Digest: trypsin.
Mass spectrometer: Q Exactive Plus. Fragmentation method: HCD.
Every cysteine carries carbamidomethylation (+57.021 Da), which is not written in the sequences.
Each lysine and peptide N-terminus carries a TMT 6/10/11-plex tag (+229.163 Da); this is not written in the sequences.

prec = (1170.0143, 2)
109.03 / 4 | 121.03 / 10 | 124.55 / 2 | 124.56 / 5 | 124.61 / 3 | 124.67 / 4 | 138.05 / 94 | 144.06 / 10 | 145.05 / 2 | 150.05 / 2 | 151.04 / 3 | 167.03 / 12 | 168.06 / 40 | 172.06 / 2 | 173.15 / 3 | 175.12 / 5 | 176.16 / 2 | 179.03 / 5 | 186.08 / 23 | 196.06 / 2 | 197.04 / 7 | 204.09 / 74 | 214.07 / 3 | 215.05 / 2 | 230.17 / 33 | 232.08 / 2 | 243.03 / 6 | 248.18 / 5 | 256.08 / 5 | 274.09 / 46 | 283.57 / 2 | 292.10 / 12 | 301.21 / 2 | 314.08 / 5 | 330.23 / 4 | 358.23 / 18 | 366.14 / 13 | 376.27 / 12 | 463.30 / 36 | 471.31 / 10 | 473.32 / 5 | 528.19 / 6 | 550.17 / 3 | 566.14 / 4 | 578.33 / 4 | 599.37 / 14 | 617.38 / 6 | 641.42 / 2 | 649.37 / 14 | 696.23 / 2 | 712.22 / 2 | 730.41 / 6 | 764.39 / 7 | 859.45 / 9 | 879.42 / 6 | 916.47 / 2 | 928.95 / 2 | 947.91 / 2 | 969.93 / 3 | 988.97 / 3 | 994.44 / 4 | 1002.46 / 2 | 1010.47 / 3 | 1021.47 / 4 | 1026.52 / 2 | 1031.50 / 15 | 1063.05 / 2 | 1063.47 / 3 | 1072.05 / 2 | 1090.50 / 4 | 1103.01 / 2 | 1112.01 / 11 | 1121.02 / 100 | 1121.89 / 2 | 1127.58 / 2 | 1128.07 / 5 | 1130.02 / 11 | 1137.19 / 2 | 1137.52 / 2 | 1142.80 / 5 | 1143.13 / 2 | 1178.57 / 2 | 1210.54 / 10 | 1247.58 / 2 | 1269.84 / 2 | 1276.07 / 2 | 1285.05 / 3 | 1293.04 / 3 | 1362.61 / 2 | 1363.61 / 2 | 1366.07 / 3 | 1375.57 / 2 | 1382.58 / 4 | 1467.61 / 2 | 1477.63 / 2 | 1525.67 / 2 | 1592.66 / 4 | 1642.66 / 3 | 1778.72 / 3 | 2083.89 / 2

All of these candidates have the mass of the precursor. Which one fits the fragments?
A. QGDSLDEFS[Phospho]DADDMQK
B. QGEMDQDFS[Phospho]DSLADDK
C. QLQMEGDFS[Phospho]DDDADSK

C
b and y ions matched: 3 for A, 2 for B and 15 for C.

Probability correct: 0.99
Peak identities:
y1: 376.27
y2: 463.30
y3: 578.33
y4: 649.37
y5: 764.39
y6: 879.42
y7: 994.44
b1: 358.23
b2: 471.31
b3: 599.37
b4: 730.41
b5: 859.45
b6: 916.47
b7: 1031.50
b8: 1178.57
y8-H3PO4: 1063.47
y9-H3PO4: 1210.54
y11-H3PO4: 1382.58
y13-H3PO4: 1642.66
b9-H3PO4: 1247.58
b10-H3PO4: 1362.61
b11-H3PO4: 1477.63
b12-H3PO4: 1592.66
b14-H3PO4: 1778.72
a1: 330.23
precursor-H3PO4++: 1121.02
cleaved tag: 230.17
b10-H3PO4 13C: 1363.61